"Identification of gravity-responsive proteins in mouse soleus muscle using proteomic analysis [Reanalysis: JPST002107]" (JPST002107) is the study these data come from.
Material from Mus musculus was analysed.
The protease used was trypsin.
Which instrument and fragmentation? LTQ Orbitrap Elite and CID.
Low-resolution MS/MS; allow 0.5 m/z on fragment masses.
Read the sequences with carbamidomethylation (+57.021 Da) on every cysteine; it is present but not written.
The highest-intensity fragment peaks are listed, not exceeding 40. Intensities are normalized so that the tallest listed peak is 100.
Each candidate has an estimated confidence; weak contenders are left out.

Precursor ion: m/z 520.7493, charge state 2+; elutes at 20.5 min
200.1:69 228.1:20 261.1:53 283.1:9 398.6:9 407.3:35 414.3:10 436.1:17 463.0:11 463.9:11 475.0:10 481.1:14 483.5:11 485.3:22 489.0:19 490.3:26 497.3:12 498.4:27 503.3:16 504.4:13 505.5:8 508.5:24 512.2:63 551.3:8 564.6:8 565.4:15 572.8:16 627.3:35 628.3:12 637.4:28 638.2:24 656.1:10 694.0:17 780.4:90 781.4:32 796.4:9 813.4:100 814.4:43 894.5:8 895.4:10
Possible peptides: no confident match